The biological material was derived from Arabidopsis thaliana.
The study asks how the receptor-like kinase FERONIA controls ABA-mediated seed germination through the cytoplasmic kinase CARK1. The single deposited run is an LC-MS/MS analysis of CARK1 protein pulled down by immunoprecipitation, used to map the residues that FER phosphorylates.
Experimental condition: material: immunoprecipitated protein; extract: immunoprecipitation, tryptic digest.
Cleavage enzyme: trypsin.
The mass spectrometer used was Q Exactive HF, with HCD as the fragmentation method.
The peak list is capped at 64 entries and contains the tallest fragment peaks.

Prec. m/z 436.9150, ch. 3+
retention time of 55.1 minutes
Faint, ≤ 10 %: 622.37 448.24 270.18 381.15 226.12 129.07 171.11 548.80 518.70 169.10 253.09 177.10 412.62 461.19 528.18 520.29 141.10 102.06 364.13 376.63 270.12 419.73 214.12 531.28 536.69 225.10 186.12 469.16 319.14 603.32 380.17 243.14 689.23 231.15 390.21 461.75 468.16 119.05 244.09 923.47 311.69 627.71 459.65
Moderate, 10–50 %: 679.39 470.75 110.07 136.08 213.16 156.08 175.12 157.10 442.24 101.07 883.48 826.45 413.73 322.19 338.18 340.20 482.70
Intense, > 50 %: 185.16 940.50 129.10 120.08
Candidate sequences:
* VLGVGGFGK[+57.0215]VYR (tentative)
Marked peaks:
* 185.16 = a2
* 940.50 = y8
* 129.10 = int(GV-CO)
* 120.08 = Imm-F
* 679.39 = y5
* 470.75 = y8++
* 136.08 = Imm-Y
* 213.16 = b2
* 175.12 = y1
* 157.10 = int(GV)
* 442.24 = y7++
* 883.48 = y7
* 826.45 = y6
* 413.73 = y6++
* 338.18 = y2
* 340.20 = y5++
* 622.37 = y4
* 270.18 = b3
* 171.11 = int(LG)
* 548.80 = y10++
* 520.29 = y9++
* 214.12 = int(GVG)
* 319.14 = int(GGFG)
* 243.14 = int(GK[+57.0215])
* 390.21 = int(FGK[+57.0215])
* 923.47 = y8-NH3
* 311.69 = y4++